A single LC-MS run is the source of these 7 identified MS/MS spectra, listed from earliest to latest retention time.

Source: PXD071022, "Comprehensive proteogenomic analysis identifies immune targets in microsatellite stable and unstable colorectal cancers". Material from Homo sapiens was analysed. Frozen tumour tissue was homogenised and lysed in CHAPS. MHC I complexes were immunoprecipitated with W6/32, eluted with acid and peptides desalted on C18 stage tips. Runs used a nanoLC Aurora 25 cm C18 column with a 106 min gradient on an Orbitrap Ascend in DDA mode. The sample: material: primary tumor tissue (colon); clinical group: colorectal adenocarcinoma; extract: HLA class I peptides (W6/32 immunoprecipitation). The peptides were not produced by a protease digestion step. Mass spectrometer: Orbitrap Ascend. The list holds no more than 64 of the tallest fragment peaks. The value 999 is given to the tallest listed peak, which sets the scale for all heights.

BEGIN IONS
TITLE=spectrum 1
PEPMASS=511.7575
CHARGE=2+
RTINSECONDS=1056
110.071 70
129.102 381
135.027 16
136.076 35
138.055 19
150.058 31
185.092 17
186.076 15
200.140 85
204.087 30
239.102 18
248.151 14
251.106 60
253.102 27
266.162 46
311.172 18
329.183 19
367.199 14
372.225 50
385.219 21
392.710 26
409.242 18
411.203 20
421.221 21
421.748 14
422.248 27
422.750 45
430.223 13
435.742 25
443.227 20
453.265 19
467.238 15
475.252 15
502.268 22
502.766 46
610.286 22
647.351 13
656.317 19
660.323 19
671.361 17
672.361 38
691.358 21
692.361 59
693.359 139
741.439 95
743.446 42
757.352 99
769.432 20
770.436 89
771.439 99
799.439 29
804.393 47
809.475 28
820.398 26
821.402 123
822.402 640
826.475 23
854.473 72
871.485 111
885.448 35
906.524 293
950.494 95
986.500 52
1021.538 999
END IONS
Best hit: HKFAGDKGY
ID confidence: high
Fragment ions:
- 757.35: y7
- 110.07: imm H
- 266.16: b2
- 136.08: imm Y
- 885.45: y8
- 392.71: b7++
- 610.29: y6
- 421.22: b8++
- 443.23: y8++
- 656.32: b6
- 239.10: y2
- 467.24: b4-NH3
- 367.20: y3
- 248.15: b2-H2O
Likely co-fragmented peptide: AKEARNVTM, 2+, precursor 510.27. Ions: y1 150.06, b2 200.14, y2 251.11, b3 329.18, y6 691.36, b7 769.43, y7 820.40

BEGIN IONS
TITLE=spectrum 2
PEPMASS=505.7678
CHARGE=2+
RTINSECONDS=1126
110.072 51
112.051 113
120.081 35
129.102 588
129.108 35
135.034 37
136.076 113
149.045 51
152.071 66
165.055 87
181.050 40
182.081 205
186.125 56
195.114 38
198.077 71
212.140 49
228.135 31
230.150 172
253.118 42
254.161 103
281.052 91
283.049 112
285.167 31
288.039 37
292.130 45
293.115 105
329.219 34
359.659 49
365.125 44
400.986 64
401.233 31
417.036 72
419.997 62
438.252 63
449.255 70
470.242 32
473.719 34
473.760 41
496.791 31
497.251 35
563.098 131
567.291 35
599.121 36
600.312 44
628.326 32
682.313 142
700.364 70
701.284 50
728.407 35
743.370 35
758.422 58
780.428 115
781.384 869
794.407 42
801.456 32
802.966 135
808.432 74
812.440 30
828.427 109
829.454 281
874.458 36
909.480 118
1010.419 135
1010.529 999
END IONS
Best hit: TKVDRSAAY
ID confidence: very high
Fragment ions:
- 1010.53: prec
- 781.38: y7
- 829.45: b8
- 182.08: y1
- 230.15: b2
- 682.31: y6
- 909.48: y8
- 136.08: imm Y
- 758.42: b7
- 212.14: b2-H2O
- 253.12: y2
- 497.25: prec-NH3++
- 567.29: y5
- 329.22: b3
- 801.46: a8

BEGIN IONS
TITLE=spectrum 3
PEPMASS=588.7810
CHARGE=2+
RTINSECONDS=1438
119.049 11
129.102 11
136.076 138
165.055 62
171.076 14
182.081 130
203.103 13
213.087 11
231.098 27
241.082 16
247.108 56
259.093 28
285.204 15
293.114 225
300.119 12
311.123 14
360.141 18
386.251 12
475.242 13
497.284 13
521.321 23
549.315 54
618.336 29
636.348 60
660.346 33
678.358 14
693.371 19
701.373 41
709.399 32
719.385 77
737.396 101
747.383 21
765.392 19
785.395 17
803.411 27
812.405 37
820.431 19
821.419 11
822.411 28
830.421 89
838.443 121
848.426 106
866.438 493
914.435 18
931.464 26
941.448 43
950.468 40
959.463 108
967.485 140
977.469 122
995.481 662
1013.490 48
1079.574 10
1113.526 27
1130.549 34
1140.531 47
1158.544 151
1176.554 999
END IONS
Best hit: RKTYSTEEY
ID confidence: very high
Fragment ions:
- 1176.55: prec
- 995.48: b8
- 866.44: b7
- 293.11: y2-H2O
- 967.49: a8
- 136.08: imm Y
- 182.08: y1
- 977.47: b8-H2O
- 838.44: a7
- 848.43: b7-H2O
- 737.40: b6
- 719.39: b6-H2O
- 636.35: b5
- 549.32: b4
- 709.40: a6
- 618.34: b5-H2O
- 259.09: int. EE
- 231.10: int. TE
- 521.32: a4
- 360.14: int. TEE
- 241.08: int. EE-H2O
- 285.20: b2
- 311.12: y2
- 203.10: int. TE-CO
- 386.25: b3
- 213.09: int. TE-H2O

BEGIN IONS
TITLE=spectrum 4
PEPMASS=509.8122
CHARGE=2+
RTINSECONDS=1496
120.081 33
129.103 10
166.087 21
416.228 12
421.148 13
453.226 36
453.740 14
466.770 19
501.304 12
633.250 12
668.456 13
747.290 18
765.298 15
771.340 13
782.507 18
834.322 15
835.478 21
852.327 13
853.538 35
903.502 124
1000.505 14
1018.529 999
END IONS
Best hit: RKAALKNAF
ID confidence: high
Fragment ions:
- 853.54: b8
- 120.08: imm F
- 166.09: y1
- 782.51: b7
- 668.46: b6
- 501.30: prec-NH3++

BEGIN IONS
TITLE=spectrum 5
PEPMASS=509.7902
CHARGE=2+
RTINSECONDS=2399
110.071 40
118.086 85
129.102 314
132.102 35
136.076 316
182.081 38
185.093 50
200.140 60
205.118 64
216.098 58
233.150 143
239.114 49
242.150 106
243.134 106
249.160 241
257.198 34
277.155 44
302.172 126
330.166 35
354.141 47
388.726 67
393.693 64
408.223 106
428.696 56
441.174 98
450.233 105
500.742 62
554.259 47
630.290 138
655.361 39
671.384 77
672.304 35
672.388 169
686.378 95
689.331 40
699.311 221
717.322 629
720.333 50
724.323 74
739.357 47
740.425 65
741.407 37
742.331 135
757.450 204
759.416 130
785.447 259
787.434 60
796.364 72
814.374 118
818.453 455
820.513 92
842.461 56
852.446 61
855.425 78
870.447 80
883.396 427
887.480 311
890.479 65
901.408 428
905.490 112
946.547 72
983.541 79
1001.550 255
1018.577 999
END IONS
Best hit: KKMGNLSQL
ID confidence: high
Fragment ions:
- 1018.58: prec
- 887.48: b8
- 672.39: b6
- 759.42: b7
- 242.15: y2-H2O
- 243.13: y2-NH3
- 870.45: b8-NH3
- 890.48: y8
- 655.36: b6-NH3
- 741.41: b7-H2O
- 132.10: y1
- 330.17: y3-NH3
- 257.20: b2
Likely co-fragmented peptide: YLTHDSPSV, 2+, precursor 509.75. Ions: y1 118.09, y2 205.12, b2 277.16, y3 302.17, b5 630.29, b6 717.32, b7 814.37, y8 855.43, b8 901.41

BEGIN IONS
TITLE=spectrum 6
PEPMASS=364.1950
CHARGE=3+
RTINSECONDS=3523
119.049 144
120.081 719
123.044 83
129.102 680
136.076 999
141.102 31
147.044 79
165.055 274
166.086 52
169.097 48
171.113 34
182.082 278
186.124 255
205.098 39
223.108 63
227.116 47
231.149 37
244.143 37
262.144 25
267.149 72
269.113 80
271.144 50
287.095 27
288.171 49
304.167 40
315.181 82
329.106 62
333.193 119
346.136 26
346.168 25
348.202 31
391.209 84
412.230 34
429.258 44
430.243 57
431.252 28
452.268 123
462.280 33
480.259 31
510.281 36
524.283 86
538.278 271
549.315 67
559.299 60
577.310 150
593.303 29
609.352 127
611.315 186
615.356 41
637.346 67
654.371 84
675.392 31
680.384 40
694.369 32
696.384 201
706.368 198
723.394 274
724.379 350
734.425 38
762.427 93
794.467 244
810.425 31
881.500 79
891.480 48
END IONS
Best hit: GKFFSRVSY
ID confidence: very high
Fragment ions:
- 136.08: imm Y
- 120.08: imm F
- 182.08: y1
- 723.39: b6
- 538.28: int. FFSR
- 186.12: b2
- 706.37: b6-NH3
- 611.32: y5
- 452.27: a4
- 333.19: b3
- 524.28: y4
- 391.21: int. FSR
- 315.18: b3-H2O
- 269.11: y2
- 430.24: int. SRVS
- 891.48: b8-H2O
- 169.10: b2-NH3
- 244.14: int. SR
- 480.26: b4
- 593.30: y5-H2O

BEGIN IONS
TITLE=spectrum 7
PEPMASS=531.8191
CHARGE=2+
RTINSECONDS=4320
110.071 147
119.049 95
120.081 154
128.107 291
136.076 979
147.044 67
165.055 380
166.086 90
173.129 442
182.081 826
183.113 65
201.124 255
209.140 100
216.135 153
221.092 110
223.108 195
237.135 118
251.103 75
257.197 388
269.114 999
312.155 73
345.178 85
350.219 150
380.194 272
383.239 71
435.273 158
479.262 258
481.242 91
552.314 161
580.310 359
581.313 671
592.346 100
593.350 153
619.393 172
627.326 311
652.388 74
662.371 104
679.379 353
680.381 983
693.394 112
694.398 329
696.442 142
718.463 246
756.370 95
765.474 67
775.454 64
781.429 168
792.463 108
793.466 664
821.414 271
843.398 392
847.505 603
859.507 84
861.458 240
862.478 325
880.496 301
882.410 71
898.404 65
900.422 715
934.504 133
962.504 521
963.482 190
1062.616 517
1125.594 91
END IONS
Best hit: SKEVAIRIF
ID confidence: high
Fragment ions:
- 847.51: y7
- 718.46: y6
- 619.39: y5
- 435.27: y3
- 120.08: imm F
- 216.14: b2
- 166.09: y1
- 345.18: b3